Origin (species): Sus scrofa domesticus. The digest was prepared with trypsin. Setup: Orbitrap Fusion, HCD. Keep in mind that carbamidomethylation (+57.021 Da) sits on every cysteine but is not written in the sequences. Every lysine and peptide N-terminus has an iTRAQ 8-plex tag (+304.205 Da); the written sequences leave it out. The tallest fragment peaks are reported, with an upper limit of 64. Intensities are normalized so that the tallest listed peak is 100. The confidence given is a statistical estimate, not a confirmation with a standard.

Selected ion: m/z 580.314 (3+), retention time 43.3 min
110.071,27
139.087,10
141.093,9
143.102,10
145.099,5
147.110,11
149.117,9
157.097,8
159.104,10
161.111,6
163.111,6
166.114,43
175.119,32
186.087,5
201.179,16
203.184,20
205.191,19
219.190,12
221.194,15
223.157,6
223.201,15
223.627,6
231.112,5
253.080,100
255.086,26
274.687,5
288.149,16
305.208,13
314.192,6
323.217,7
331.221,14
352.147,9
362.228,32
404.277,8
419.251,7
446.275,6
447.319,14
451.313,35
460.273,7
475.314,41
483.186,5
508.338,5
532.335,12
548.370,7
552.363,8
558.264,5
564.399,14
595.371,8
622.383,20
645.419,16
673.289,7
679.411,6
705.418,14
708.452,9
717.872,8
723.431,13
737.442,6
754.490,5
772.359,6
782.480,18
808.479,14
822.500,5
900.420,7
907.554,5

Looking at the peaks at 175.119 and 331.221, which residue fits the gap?
The distance between the peaks is 156.102, which fits the residue mass of arginine (R), 156.101.

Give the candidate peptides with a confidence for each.
GIFTVQVDEDRR
Reliability: high
Close rivals: none in contention

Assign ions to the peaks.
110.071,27 [?]
139.087,10 [?]
141.093,9 [?]
143.102,10 [?]
145.099,5 [?]
147.110,11 [?]
149.117,9 [?]
157.097,8 [?]
159.104,10 [?]
161.111,6 [?]
163.111,6 [?]
166.114,43 [y2^2+]
175.119,32 [y1]
186.087,5 [?]
201.179,16 [?]
203.184,20 [?]
205.191,19 [?]
219.190,12 [?]
221.194,15 [?]
223.157,6 [?]
223.201,15 [?]
223.627,6 [y3^2+]
231.112,5 [?]
253.080,100 [?]
255.086,26 [?]
274.687,5 [?]
288.149,16 [y4^2+]
305.208,13 [?]
314.192,6 [y2-NH3]
323.217,7 [?]
331.221,14 [y2]
352.147,9 [?]
362.228,32 [b1]
404.277,8 [?]
419.251,7 [?]
446.275,6 [?]
447.319,14 [a2]
451.313,35 [?]
460.273,7 [?]
475.314,41 [b2]
483.186,5 [?]
508.338,5 [?]
532.335,12 [?]
548.370,7 [?]
552.363,8 [?]
558.264,5 [y4-NH3]
564.399,14 [?]
595.371,8 [?]
622.383,20 [b3]
645.419,16 [?]
673.289,7 [y5-NH3]
679.411,6 [?]
705.418,14 [b4-H2O]
708.452,9 [?]
717.872,8 [?]
723.431,13 [b4]
737.442,6 [?]
754.490,5 [?]
772.359,6 [y6-NH3]
782.480,18 [?]
808.479,14 [?]
822.500,5 [b5]
900.420,7 [y7-NH3]
907.554,5 [?]
Likely also present: NLLHHILSGK [z=3] - y2 508.338, y3 595.371, b3 645.419, y4 708.452, b4 782.480